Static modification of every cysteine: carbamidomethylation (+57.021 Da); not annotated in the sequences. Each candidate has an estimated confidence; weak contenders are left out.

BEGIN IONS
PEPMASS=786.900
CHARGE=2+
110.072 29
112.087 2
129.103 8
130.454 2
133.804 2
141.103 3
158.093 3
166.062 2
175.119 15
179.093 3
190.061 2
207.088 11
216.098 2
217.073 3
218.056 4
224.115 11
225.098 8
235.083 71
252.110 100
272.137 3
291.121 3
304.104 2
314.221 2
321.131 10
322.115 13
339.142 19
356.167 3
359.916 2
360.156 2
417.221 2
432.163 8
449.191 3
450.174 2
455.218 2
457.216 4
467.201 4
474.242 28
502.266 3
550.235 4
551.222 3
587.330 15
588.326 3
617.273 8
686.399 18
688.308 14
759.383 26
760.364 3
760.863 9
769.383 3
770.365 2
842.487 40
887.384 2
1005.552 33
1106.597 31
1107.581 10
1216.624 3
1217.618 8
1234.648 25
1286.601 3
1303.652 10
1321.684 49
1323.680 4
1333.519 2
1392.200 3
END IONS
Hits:
#1 NHSQTYGVVIGGANR: near certain, 99%
PTMs: none | Formula: C66H105N23O22 | Calculated mass: 1571.7805 Da | Explained intensity: 78% | Source protein: ATP-dependent RNA helicase has-1 (has-1, Q7S2N9) | Measured neutral mass: 1571.785 Da
Fragment assignments: 110.07 [imm H]; 112.09 [imm R-NH3]; 158.09 [y1-NH3]; 175.12 [y1]; 207.09 [int. HS-H2O]; 216.10 [int. SQ]; 224.12 [a2]; 225.10 [int. HS]; 235.08 [b2-NH3]; 252.11 [b2]; 272.14 [y2-NH3]; 321.13 [b3-H2O]; 322.12 [b3-NH3]; 339.14 [b3]; 417.22 [y4]; 449.19 [b4-H2O]; 450.17 [b4-NH3]; 457.22 [y5-NH3]; 467.20 [b4]; 474.24 [y5]; 550.24 [b5-H2O]; 551.22 [b5-NH3]; 587.33 [y6]; 686.40 [y7]; 842.49 [y9]; 1005.55 [y10]; 1106.60 [y11]; 1217.62 [y12-NH3]; 1234.65 [y12]; 1321.68 [y13]

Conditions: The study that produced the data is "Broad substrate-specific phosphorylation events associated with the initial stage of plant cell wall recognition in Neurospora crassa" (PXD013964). organism=Neurospora crassa. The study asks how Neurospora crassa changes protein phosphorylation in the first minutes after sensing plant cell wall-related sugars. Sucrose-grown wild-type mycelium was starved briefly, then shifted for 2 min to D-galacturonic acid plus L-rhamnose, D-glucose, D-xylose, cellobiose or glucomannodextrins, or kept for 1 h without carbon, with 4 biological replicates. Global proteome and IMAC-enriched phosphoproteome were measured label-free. Conditions of this sample: strain: FGSC 2489; genotype: wild type; medium: Vogel's salts, pre-grown on 2% sucrose; treatment: D-xylose; dose: 2 mM; time: 2 minute. Cleaved with trypsin. MS instrument: Q Exactive.